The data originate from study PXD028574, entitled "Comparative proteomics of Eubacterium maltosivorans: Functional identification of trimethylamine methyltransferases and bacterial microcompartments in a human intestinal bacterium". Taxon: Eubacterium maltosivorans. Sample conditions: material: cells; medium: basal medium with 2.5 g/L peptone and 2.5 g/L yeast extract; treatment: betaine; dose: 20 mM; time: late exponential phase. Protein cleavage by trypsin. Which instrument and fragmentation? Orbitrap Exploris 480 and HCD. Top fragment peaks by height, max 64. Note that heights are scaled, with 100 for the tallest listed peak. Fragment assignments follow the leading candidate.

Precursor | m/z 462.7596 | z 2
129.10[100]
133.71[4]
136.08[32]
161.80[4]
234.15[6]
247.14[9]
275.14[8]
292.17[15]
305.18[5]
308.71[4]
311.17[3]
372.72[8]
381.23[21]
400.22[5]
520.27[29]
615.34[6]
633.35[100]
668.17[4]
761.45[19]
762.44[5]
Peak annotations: 234.15 -> y(2), 305.18 -> y(3), 520.27 -> y(5), 633.35 -> y(6), 761.45 -> y(7), 381.23 -> y(7)^2, 292.17 -> b(2), 129.10 -> y(1)-H2O, 615.34 -> y(6)-H2O, 372.72 -> y(7)-NH3^2, 275.14 -> b(2)-NH3, 136.08 -> imm(Y)
Call: YKLSQASK (confidence 0.99)
Modified residues: none | Formula: C41H69N11O13 | Calculated mass: 923.5076 Da | Precursor mass error: -3.2 ppm | Matched intensity: 90% | Taxon: Eubacterium maltosivorans | Precursor neutral mass: 923.505 Da